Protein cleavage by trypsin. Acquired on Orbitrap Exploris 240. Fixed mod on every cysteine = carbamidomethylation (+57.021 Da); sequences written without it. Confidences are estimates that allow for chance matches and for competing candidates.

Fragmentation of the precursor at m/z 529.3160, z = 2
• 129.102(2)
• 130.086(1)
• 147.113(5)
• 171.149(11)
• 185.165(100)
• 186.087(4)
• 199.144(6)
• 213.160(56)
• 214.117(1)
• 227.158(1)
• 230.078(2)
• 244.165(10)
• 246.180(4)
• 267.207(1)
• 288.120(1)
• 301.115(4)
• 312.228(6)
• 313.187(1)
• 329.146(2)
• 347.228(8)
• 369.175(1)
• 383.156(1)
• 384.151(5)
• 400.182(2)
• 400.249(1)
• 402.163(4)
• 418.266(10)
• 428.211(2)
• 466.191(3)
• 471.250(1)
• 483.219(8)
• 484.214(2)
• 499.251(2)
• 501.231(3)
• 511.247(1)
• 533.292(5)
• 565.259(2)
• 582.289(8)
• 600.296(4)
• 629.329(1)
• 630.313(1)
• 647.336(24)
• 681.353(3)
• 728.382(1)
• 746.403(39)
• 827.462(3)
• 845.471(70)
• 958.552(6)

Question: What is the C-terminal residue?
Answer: K, lysine.

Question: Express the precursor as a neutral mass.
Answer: 1056.617 Da, i.e. (m/z − 1.00728) × 2.

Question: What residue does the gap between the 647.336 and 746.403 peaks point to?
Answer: Gap: 99.067 | Match: valine (V) | Residue mass: 99.068

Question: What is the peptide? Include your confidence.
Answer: VIVVNDATVK
ID confidence: 99%

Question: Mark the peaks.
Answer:
mz,ion
185.17,a2
845.47,y8
213.16,b2
746.40,y7
647.34,y6
171.15,internal VV-CO
418.27,y4
347.23,y3
312.23,b3
199.14,internal VV
958.55,y9
147.11,y1
533.29,y5
246.18,y2
402.16,internal NDAT
301.12,internal NDA
827.46,y8-H2O
400.18,internal VNDA
129.10,y1-H2O
329.15,internal VND
230.08,internal ND
428.21,internal VVND
629.33,y6-H2O
313.19,internal VVN
630.31,y6-NH3
130.09,y1-NH3
214.12,internal VN
288.12,internal DAT

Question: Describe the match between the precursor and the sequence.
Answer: Theoretical m/z 529.3162; mass error -0.4 ppm.

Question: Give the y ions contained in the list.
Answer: y1, y2, y3, y4, y5, y6, y7, y8 and y9.